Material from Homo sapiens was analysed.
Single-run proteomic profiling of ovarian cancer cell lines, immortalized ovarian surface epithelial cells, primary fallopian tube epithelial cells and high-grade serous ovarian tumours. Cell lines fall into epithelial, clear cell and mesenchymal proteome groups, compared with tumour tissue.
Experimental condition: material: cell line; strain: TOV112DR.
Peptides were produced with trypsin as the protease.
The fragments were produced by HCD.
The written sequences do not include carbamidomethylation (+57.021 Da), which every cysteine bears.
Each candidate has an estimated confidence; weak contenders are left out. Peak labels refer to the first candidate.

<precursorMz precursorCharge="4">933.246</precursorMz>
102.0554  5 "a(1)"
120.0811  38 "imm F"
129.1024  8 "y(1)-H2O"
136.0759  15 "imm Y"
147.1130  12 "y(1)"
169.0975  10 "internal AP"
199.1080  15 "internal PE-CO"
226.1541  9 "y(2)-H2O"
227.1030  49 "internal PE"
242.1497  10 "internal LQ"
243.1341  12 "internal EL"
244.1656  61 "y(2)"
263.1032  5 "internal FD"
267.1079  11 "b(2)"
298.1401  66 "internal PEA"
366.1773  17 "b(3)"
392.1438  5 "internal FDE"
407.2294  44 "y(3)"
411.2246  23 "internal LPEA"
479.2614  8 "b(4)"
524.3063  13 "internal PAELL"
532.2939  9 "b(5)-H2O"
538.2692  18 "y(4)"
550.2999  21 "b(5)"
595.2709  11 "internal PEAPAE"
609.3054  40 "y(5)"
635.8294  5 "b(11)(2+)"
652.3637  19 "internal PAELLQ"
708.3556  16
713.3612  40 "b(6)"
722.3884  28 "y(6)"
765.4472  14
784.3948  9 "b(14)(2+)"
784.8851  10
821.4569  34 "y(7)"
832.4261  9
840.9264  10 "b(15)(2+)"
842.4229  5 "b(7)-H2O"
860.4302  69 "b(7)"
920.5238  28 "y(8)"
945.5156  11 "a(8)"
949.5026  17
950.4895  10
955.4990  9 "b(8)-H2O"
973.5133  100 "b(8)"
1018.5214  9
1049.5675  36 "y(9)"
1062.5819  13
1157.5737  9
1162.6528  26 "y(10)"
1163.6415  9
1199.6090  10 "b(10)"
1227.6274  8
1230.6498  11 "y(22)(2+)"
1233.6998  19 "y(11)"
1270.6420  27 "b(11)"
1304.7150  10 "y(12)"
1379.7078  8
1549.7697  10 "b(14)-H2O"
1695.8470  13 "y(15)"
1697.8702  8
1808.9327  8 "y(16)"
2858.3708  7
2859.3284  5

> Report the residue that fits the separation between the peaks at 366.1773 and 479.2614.
With a residue mass of 113.0841, leucine or isoleucine (L/I) matches the gap of 113.0841.

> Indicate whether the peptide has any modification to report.
Negative.

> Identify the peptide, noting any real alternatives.
EHVLAYFLPEAPAELLQIFDEAALEVVLAMYPK
How sure: 98%